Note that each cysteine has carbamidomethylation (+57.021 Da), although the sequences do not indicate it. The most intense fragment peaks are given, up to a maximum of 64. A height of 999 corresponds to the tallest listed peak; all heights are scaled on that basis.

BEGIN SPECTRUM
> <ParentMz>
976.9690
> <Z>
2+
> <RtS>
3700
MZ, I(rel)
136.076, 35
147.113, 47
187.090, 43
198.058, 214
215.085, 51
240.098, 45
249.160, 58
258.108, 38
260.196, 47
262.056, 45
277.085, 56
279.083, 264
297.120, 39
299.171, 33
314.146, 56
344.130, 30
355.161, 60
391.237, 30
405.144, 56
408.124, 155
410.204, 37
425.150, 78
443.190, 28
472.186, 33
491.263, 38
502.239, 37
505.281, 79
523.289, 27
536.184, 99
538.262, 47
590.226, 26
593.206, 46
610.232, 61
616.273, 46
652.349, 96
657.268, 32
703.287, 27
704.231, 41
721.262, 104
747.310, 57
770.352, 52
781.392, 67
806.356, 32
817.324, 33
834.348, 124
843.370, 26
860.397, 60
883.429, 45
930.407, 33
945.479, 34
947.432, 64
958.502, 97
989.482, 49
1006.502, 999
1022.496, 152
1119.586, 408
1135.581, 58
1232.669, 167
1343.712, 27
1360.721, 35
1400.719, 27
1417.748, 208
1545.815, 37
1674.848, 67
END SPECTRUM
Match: MM[+15.9949]EQGQILPQEFNMLK
P(correct): 80%
Close rivals: M[+15.9949]MEQGQILPQEFNMLK, probability 15%
Protein match: Uncharacterized protein (PSYICH_LOCUS1754, A0A9P0CJC7)
Residues: 438-453
Matched peaks (best match): 147.113 (y1); 215.085 (b2-CH4SO); 240.098 (int. EQ-H2O); 258.108 (int. EQ); 260.196 (y2); 277.085 (int. M[+15.9949]E); 279.083 (b2); 299.171 (int. GQI); 314.146 (int. QGQ); 344.130 (b3-CH4SO); 355.161 (int. PQE); 391.237 (y3); 405.144 (int. M[+15.9949]EQ); 408.124 (b3); 443.190 (int. EQGQ); 472.186 (b4-CH4SO); 505.281 (y4); 536.184 (b4); 593.206 (b5); 616.273 (int. PQEFN); 652.349 (y5); 657.268 (b6-CH4SO); 704.231 (b6-NH3); 721.262 (b6); 747.310 (int. PQEFNM); 770.352 (b7-CH4SO); 781.392 (y6); 806.356 (a7); 817.324 (b7-NH3); 834.348 (b7); 883.429 (b8-CH4SO); 930.407 (b8-NH3); 947.432 (b8); 989.482 (y8-NH3); 1006.502 (y8); 1119.586 (y9); 1232.669 (y10); 1343.712 (y11-NH3); 1360.721 (y11); 1400.719 (y12-NH3); 1417.748 (y12); 1545.815 (y13); 1674.848 (y14)

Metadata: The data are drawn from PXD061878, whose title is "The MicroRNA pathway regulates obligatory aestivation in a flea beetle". Sample from Psylliodes chrysocephalus. The sample: material: whole body, adult females (pool of 4). Digestion of the proteins employed trypsin. Mass spectrometer: Q Exactive. Fragmentation method: HCD.